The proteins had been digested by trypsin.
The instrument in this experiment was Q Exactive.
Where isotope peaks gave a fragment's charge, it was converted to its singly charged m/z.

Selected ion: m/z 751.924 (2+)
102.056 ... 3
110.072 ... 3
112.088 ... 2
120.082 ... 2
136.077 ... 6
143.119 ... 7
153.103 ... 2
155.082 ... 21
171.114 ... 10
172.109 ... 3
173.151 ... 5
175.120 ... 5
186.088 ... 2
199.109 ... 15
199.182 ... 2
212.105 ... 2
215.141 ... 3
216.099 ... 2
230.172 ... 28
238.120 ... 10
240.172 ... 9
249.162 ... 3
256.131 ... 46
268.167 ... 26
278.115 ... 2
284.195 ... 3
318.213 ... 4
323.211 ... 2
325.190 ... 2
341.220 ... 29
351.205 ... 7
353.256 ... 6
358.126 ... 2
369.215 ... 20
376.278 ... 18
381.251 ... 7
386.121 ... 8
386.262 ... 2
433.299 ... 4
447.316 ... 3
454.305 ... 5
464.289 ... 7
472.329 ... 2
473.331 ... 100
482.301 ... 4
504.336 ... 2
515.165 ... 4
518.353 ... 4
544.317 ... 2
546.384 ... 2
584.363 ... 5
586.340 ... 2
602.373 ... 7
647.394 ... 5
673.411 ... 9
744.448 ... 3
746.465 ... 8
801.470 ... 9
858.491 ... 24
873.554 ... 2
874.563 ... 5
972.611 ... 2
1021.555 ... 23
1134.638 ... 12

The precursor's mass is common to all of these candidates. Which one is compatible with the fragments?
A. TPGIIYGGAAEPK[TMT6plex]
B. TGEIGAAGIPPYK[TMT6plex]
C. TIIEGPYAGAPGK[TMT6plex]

A, which is TPGIIYGGAAEPK[TMT6plex]. Series b and y, matched ions: 13 for A, 1 for B and 3 for C.

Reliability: high
Ion assignments: 376.28 is y1, 473.33 is y2, 602.37 is y3, 673.41 is y4, 744.45 is y5, 801.47 is y6, 858.49 is y7, 1021.56 is y8, 1134.64 is y9, 199.11 is b2, 256.13 is b3, 369.22 is b4, 482.30 is b5, 584.36 is y3-H2O, 238.12 is b3-H2O, 351.21 is b4-H2O, 464.29 is b5-H2O, 171.11 is a2, 341.22 is a4, 454.31 is a5, 155.08 is internal-PG, 186.09 is internal-GGA, 268.17 is internal-PGI, 278.12 is internal-YGG, 381.25 is internal-PGII, 544.32 is internal-PGIIY, 102.06 is immonium E, 136.08 is immonium Y, 230.17 is intact tag